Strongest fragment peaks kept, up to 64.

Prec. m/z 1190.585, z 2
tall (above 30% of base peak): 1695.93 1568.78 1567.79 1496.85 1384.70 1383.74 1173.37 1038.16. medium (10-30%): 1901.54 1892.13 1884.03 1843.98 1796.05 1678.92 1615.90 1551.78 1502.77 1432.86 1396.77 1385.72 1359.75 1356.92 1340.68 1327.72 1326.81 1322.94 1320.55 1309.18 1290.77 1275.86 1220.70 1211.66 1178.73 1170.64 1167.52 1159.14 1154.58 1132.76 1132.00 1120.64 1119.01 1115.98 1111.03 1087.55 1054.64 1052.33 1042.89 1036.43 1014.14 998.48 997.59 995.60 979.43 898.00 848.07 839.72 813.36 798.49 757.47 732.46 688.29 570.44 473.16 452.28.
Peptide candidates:
#1 ASDAQLVQALGDSESSDLLM[Oxidation]SVK: 0.90
Modifications: oxidation on M20
Formula: C98H166N26O40S
Monoisotopic mass: 2379.1475 Da
Precursor neutral mass: 2379.155 Da
Fragment annotation: 995.60 = y9; 1211.66 = y11; 1326.81 = y12; 1383.74 = y13; 1496.85 = y14; 1567.79 = y15; 1695.93 = y16; 898.00 = y17++; 473.16 = b5; 813.36 = b8; 997.59 = b10; 1054.64 = b11; 1678.92 = y16-NH3; 1884.03 = b19-NH3; 1384.70 = y13 13C

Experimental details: The study covers Bathymodiolus thermophilus and Bathymodiolus azoricus. Conditions of this sample: material: gill tissue. Digestion enzyme: trypsin. The fragment scans are low resolution (about ±0.5 m/z).